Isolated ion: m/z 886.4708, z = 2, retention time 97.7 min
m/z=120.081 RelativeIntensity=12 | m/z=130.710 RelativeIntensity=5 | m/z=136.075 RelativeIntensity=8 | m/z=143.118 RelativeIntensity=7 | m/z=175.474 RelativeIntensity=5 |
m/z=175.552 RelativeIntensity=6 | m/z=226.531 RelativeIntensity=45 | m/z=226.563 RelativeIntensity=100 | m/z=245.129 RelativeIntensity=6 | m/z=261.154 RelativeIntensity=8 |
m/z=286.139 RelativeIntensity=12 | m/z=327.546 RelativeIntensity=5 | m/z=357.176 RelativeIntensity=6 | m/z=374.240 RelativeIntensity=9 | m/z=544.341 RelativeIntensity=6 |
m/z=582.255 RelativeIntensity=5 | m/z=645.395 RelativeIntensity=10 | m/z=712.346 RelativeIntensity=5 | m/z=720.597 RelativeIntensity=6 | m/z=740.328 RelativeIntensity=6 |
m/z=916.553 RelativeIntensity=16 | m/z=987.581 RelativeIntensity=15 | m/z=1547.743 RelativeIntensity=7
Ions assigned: 261.154 -> y3 +GGK, 374.240 -> y4 +I, 544.341 -> y6 +GL, 645.395 -> y7 +T, 916.553 -> y10 +ATV, 987.581 -> y11 +A, 286.139 -> b3 +GLD, 357.176 -> b4 +A, 582.255 -> b6-NH3, 143.118 -> a2
What it could be:
#1 GLDANQWAATVTGLIGGK - 0.90
Modifications: none | Monoisotopic mass: 1770.9264 Da | Mass error: +0.3 ppm | Bond coverage: 8 of 17 | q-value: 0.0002 | Protein: Alanine--tRNA ligase (ALA1, S8E422) | Position in protein: 904-921 | Neutral mass: 1770.927 Da

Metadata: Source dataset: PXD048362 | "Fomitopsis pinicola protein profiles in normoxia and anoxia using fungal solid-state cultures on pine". Sampled organism(s): Fomitopsis pinicola. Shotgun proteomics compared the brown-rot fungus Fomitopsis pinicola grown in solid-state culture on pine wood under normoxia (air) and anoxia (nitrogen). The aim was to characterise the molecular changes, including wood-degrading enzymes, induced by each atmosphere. Cleaved with trypsin. Mass spectrometer used: Orbitrap Exploris 480.